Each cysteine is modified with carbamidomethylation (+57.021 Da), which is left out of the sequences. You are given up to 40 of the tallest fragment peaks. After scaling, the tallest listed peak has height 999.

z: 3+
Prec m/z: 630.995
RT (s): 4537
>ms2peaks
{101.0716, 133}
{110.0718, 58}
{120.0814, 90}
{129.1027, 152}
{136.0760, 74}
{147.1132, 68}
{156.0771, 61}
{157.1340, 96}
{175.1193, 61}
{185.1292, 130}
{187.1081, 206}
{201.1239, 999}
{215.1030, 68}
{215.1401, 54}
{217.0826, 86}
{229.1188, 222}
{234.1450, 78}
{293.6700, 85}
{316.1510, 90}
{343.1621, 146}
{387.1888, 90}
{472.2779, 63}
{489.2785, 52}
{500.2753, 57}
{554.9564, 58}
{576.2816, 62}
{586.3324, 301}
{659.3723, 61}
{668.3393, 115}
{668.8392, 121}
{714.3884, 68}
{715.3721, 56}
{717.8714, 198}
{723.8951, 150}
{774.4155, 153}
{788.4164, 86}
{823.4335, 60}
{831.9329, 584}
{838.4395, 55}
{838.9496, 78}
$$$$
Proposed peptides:
- DLSEEELTKLRDEVSK	fairly high
Mods: none
Chemical formula: C79H135N21O32
Monoisotopic mass: 1889.9582 Da
Share of listed intensity explained: 55%
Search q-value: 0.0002
Interpreted peaks: 201.1239 is a2 | 831.9329 is y14^2+ | 229.1188 is b2 | 187.1081 is VS internal | 129.1027 is y1-H2O | 723.8951 is y12^2+ | 316.1510 is b3 | 788.4164 is y13^2+ | 217.0826 is SE internal | 234.1450 is y2 | 147.1132 is y1 | 472.2779 is ELTK internal | 659.3723 is y11^2+ | 554.9564 is y14^3+ | 215.1401 is LT internal

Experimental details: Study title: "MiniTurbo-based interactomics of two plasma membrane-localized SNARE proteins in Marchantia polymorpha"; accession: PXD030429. Species sampled: Marchantia polymorpha. Streptavidin or Myc-Trap pulldown, on-bead trypsin digestion, stage-tip desalting; nanoLC C18 (EASY-nLC) coupled to Q Exactive (Plus), DDA Top10/Top15 HCD. Protease for the digest: trypsin. Fragmentation was carried out by HCD, with Q Exactive as the instrument.